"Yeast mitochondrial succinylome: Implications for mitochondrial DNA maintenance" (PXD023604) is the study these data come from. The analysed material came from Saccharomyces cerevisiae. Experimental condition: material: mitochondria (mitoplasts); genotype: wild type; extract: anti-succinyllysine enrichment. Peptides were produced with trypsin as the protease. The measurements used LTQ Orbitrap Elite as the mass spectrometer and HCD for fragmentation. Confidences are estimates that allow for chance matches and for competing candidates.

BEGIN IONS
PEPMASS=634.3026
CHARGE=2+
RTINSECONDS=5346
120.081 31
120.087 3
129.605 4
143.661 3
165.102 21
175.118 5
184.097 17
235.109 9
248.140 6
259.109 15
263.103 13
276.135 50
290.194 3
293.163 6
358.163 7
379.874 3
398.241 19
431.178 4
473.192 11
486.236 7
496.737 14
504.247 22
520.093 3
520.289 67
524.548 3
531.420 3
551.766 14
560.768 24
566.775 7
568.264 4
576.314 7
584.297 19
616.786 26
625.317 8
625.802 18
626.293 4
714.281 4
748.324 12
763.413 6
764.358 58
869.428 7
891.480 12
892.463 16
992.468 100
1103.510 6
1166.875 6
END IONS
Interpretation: FQK[Succinyl]EDPTFR
Match confidence: secure, 99%
Modified residues: succinylation on K3
Formula: C57H82N14O19
Calculated mass: 1266.5881 Da
Precursor mass error: +2.0 ppm
Protein match: Elongation factor G, mitochondrial (MEF1, P25039)
Organism: Saccharomyces cerevisiae
Residues the ladder does not order: E4-D5, P6-F8
Explained peaks: 120.08 -> Imm-F, 175.12 -> y1, 248.14 -> a2, 259.11 -> b2-NH3, 276.14 -> b2, 358.16 -> int. K[Succinyl]E, 486.24 -> b3-H2O, 496.74 -> y7^2+, 504.25 -> b3, 520.29 -> y4, 551.77 -> y8-H2O^2+, 560.77 -> y8^2+, 748.32 -> b5, 764.36 -> y6, 992.47 -> y7, 1103.51 -> y8-NH3